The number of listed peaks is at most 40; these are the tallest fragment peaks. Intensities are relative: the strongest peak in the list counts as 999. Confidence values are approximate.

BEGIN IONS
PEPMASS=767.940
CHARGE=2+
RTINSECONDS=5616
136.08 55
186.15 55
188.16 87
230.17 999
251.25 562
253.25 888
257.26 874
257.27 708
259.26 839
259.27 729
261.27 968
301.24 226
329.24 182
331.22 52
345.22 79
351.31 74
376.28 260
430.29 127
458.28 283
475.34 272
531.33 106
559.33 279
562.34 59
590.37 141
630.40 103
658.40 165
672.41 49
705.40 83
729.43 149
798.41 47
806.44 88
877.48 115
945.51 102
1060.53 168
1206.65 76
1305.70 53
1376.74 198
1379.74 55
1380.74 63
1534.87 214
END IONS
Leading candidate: [TMT6plex]-VETVATDDVK[TMT6plex] - 0.99
Modifications: a TMT 6/10/11-plex tag on the N-terminus and a TMT 6/10/11-plex tag on K10; Calculated monoisotopic mass: 1533.8656 Da; Explained intensity: 39%; Backbone bonds with an ion: 9 of 9; Protein: Resistance to inhibitors of cholinesterase protein 3 N-terminal domain-containing protein (MGAL_10B053960, A0A8B6ED30); Residues: 238-247; Taxon: Mytilus galloprovincialis; Observed mass: 1533.865 Da; Order not fixed by the main ion series: none
Identified fragments: y1 (376.28), y2 (475.34), y3 (590.37), y4 (705.40), y5 (806.44), y6 (877.48), y9 (1206.65), b1 (329.24), b2 (458.28), b3 (559.33), b4 (658.40), b5 (729.43), b7 (945.51), b8 (1060.53), a1 (301.24), a2 (430.29), a3 (531.33), a4 (630.40), p (1534.87), cleaved tag (230.17)

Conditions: The sample analysed here came from Mytilus galloprovincialis. Experimental condition: material: oocytes; multiplexed conditions: seawater control, DMSO 1.5 M, ethylene glycol 1.5 M, each cryoprotectant with flash freezing or monitored slow freezing; fraction: 3. The digest was prepared with trypsin. The peptides were measured on LTQ Orbitrap Elite.